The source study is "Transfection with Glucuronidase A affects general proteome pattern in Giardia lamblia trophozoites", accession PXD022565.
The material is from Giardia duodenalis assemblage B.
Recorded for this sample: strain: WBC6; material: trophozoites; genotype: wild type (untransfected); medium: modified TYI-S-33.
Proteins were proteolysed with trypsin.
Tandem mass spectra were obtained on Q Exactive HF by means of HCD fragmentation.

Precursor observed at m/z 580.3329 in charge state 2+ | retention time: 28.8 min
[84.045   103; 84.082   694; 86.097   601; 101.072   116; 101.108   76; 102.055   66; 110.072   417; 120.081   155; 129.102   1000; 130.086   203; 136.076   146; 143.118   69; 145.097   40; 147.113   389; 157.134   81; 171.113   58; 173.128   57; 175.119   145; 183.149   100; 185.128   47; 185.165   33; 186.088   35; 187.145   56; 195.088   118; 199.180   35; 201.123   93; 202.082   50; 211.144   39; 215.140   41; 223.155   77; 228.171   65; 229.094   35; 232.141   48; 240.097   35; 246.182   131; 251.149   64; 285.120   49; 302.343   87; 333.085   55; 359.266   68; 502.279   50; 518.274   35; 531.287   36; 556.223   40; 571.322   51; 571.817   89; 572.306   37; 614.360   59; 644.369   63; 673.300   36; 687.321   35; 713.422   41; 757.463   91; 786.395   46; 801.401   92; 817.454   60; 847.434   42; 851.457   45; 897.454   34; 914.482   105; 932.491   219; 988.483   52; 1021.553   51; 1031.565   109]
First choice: KVDDLTEIVK (99%)
Elemental formula: C51H90N12O18
Precursor error: +1.4 ppm
Share of listed intensity explained: 57%
Bond coverage: 5 of 9
Order not fixed by the main ion series: D3-E7
Annotation:
- y1-H2O, 129.10
- imm(K-NH3), 84.08
- imm(L/I), 86.10
- y1, 147.11
- y8, 932.49
- y1-NH3, 130.09
- y2, 246.18
- y9, 1031.57
- b8, 914.48
- imm(E-H2O), 84.05
- b7, 801.40
- prec-NH3^2, 571.82
- a1, 101.11
- y3, 359.27
- imm(E), 102.06
- b2, 228.17
- prec-H2O^2, 571.32
- b2-NH3, 211.14
- b8-NH3, 897.45